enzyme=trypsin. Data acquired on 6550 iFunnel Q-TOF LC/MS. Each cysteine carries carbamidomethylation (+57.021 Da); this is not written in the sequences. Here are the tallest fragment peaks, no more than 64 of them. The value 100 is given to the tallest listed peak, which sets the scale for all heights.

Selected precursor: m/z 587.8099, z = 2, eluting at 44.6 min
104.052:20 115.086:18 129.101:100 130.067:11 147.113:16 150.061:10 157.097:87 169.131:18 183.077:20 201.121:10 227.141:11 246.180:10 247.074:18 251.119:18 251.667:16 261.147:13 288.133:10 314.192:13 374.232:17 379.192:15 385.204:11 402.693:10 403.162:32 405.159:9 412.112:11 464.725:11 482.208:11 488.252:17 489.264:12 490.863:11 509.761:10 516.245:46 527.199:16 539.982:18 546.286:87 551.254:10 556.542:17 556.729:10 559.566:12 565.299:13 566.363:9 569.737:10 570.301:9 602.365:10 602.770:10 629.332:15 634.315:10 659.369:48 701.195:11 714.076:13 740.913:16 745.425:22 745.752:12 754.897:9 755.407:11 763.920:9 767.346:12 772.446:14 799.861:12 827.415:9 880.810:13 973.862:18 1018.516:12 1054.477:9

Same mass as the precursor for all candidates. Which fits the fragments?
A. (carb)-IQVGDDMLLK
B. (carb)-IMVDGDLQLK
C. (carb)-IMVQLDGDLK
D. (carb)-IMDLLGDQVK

Choose D, (carb)-IMDLLGDQVK. The b and y ions that match come to 4 for A, 5 for B, 5 for C and 13 for D.

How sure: 90%
Fragment annotation: imm(M) 104.052, a1 129.101, y1 147.113, b1 157.097, y2 246.180, int. MD 247.074, b2 288.133, y3 374.232, b3 403.162, a4 488.252, y4 489.264, y9++ 509.761, b4 516.245, y5 546.286, b5 629.332, y6 659.369, y7 772.446, y9 1018.516